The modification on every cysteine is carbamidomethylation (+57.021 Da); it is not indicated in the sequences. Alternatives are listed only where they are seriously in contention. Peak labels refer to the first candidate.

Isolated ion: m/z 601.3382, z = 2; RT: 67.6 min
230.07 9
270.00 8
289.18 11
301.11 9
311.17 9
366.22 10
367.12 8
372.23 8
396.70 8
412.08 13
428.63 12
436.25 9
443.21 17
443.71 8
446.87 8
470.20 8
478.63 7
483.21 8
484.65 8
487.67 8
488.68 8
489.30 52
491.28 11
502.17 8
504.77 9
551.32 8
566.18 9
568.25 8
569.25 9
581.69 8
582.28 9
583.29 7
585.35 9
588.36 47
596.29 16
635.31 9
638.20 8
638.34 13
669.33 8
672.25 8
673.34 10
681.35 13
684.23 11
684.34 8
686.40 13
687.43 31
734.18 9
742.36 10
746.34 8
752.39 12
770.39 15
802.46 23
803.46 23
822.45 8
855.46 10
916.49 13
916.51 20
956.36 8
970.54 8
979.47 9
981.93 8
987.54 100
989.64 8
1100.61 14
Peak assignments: 289.18: y3; 301.11: internal-AND; 489.30: y5; 588.36: y6; 596.29: b6-H2O; 687.43: y7; 802.46: y8; 803.46: y8 iso1; 916.51: y9; 987.54: y10; 1100.61: y11
Candidate sequences:
#1 TIANDVVSLAAK, 0.99
Modified residues: none; Chemical formula: C52H92N14O18; Theoretical neutral mass: 1200.6714 Da; Intensity explained: 41%; Bonds covered: 8 of 11; Observed mass: 1200.662 Da; Cleavage: one end was not made by the enzyme; Order not shown by the fragments: S8-L9, A10-K12

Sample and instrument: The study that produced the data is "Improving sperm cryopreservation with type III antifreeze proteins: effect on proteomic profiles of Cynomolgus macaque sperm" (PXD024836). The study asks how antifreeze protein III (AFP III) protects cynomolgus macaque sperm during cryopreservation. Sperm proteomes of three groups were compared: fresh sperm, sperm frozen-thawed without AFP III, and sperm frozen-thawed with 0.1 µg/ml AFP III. Recorded for this sample: organism: Macaca fascicularis; material: sperm. Proteolysis was carried out with trypsin. Acquisition instrument: timsTOF Pro.